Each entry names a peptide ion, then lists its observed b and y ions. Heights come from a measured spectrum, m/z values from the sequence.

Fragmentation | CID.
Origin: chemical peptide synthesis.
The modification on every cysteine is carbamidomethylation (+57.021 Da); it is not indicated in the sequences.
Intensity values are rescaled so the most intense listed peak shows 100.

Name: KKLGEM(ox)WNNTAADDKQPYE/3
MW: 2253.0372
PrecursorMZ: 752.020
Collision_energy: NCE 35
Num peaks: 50
257.20 2 b2+
278.68 1 b5++
311.12 8 y2+
352.19 1 b6++
370.28 2 b3+
390.18 2 y6++
408.18 32 y3+
427.30 1 b4+
445.23 1 b7++
483.21 2 y8++
502.26 6 b8++
536.24 6 y4+
556.35 6 b5+
559.28 15 b9++
569.26 8 y10++
609.80 31 b10++
626.28 2 y11++
645.32 62 b11++
664.33 12 y5+
680.84 32 b12++
683.30 2 y12++
703.38 77 b6+
738.35 22 b13++
776.34 2 y13++
779.36 20 y6+
795.86 20 b14++
849.86 2 y14++
859.91 20 b15++
889.46 7 b7+
894.38 33 y7+
923.94 100 b16++
942.89 2 y16++
965.42 62 y8+
972.47 7 b17++
999.43 5 y17++
1003.50 5 b8+
1036.46 39 y9+
1054.00 39 b18++
1063.48 10 y18++
1117.55 4 b9+
1137.51 8 y10+
1218.59 2 b10+
1251.55 2 y11+
1289.63 1 b11+
1360.67 1 b12+
1365.59 1 y12+
1475.69 1 b13+
1551.67 1 y13+
1590.72 1 b14+
1718.82 1 b15+

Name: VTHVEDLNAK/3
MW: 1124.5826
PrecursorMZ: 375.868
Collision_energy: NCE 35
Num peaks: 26
147.11 7 y1+
166.60 2 y3++
201.12 16 b2+
218.15 12 y2+
219.13 5 b4++
223.14 7 y4++
280.66 8 y5++
283.65 38 b5++
332.19 70 y3+
338.18 40 b3+
341.16 50 b6++
345.18 1 y6++
394.71 26 y7++
397.71 6 b7++
437.25 12 b4+
445.28 48 y4+
454.73 13 b8++
463.24 100 y8++
490.25 4 b9++
560.30 92 y5+
566.29 11 b5+
681.32 27 b6+
689.35 27 y6+
788.41 28 y7+
794.40 3 b7+
908.45 2 b8+

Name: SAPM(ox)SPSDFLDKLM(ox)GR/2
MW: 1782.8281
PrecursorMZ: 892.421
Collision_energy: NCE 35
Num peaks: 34
256.13 1 b3+
379.18 2 y3+
403.16 1 b4+
490.20 2 b5+
492.26 2 y4+
498.27 1 y8++
555.78 1 y9++
587.25 1 b6+
599.30 1 y10++
620.35 15 y5+
647.83 1 y11++
674.28 1 b7+
691.34 4 y12++
735.38 5 y6+
776.85 1 b14++
789.31 4 b8+
805.37 2 b15++
813.39 100 y14++
848.47 5 y7+
848.91 5 y15++
936.38 1 b9+
995.53 18 y8+
1049.46 2 b10+
1110.56 2 y9+
1164.49 7 b11+
1197.59 2 y10+
1292.58 1 b12+
1294.65 14 y11+
1381.68 6 y12+
1405.67 2 b13+
1528.71 1 y13+
1552.70 2 b14+
1609.72 1 b15+
1625.77 1 y14+

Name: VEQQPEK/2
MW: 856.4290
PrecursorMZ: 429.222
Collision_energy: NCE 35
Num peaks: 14
147.11 3 y1+
229.12 38 b2+
251.14 1 y4++
276.16 1 y2+
315.17 4 y5++
357.18 9 b3+
373.21 25 y3+
379.69 3 y6++
485.24 10 b4+
501.27 12 y4+
582.29 1 b5+
629.33 100 y5+
711.33 7 b6+
758.37 16 y6+

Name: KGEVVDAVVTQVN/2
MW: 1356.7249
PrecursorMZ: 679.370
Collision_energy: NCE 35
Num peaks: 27
232.13 7 y2+
314.67 1 b6++
315.17 1 b3+
360.19 5 y3+
399.72 1 b8++
414.23 3 b4+
449.26 3 b9++
461.24 21 y4+
499.78 7 b10++
513.30 10 b5+
560.30 25 y5+
563.81 50 b11++
613.34 100 b12++
628.33 4 b6+
659.37 7 y6+
699.37 11 b7+
730.41 2 y7+
798.44 43 b8+
845.44 4 y8+
897.50 54 b9+
944.50 2 y9+
998.55 14 b10+
1043.57 1 y10+
1126.61 35 b11+
1172.62 1 y11+
1225.68 7 b12+
1229.64 4 y12+

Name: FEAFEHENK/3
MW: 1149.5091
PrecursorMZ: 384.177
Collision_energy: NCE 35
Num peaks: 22
131.08 1 y2++
147.11 1 y1+
195.60 1 y3++
261.16 4 y2+
264.13 2 y4++
277.12 18 b2+
328.65 1 y5++
348.16 1 b3+
390.20 1 y3+
402.19 5 y6++
437.71 100 y7++
445.69 2 b7++
495.22 1 b4+
502.23 16 y8++
502.71 12 b8++
527.26 2 y4+
624.27 1 b5+
656.30 3 y5+
761.33 1 b6+
803.37 1 y6+
874.41 1 y7+
890.37 1 b7+

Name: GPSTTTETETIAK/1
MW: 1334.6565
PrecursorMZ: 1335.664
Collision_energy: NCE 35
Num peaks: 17
432.28 14 y4+
444.21 3 b5+
545.26 5 b6+
561.32 16 y5+
662.37 100 y6+
674.30 29 b7+
775.35 32 b8+
791.41 28 y7+
892.46 38 y8+
904.39 49 b9+
993.51 30 y9+
1005.44 49 b10+
1094.56 46 y10+
1118.52 89 b11+
1181.59 85 y11+
1189.56 58 b12+
1278.64 12 y12+

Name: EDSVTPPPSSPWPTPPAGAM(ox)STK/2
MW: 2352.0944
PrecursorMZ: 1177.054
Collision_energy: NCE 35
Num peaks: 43
335.19 1 y3+
431.18 1 b4+
482.23 1 y4+
532.22 1 b5+
537.27 1 y11++
553.27 2 y5+
610.29 1 y6+
629.28 1 b6+
630.31 1 y12++
678.83 1 y13++
681.32 1 y7+
722.35 1 y14++
726.33 1 b7+
778.38 1 y8+
814.39 1 y16++
823.38 2 b8+
862.92 3 y17++
875.43 16 y9+
910.42 1 b9+
911.45 100 y18++
961.97 10 y19++
976.48 1 y10+
997.45 3 b10+
1011.50 1 y20++
1055.02 3 y21++
1073.53 10 y11+
1094.50 1 b11+
1112.53 1 y22++
1259.61 1 y12+
1280.58 5 b12+
1356.66 12 y13+
1377.63 1 b13+
1443.69 5 y14+
1478.68 10 b14+
1530.73 1 y15+
1627.78 2 y16+
1672.79 1 b16+
1724.83 5 y17+
1743.82 1 b17+
1800.84 3 b18+
1821.88 11 y18+
1871.88 1 b19+
1922.93 1 y19+

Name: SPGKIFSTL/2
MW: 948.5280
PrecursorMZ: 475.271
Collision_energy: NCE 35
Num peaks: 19
185.09 10 b2+
233.15 21 y2+
242.11 2 b3+
242.15 2 b5++
315.68 1 b6++
320.18 9 y3+
359.20 2 b7++
370.21 12 b4+
383.23 2 y7++
409.72 16 b8++
431.76 100 y8++
483.29 10 b5+
580.33 6 y5+
630.36 34 b6+
708.43 3 y6+
717.39 27 b7+
765.45 46 y7+
818.44 30 b8+
862.50 2 y8+

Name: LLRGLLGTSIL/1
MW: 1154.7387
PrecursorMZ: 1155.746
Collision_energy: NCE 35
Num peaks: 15
332.22 1 y3+
383.28 5 b3+
433.27 1 y4+
440.30 2 b4+
490.29 1 y5+
553.38 3 b5+
603.37 1 y6+
666.47 7 b6+
723.49 4 b7+
773.48 2 y8+
824.54 2 b8+
911.57 14 b9+
929.58 13 y9+
1024.65 27 b10+
1042.66 100 y10+

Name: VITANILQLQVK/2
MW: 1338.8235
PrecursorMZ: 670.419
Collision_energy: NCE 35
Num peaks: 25
213.16 8 b2+
246.18 13 y2+
314.21 6 b3+
374.24 27 y3+
385.24 9 b4+
421.28 1 y7++
478.30 3 y8++
487.32 59 y4+
499.29 8 b5+
513.82 7 y9++
564.34 55 y10++
612.37 49 b6+
615.38 55 y5+
620.88 8 y11++
725.46 17 b7+
728.47 100 y6+
841.55 17 y7+
853.51 32 b8+
955.59 42 y8+
966.60 35 b9+
1026.63 17 y9+
1094.66 25 b10+
1127.68 75 y10+
1193.73 41 b11+
1240.76 3 y11+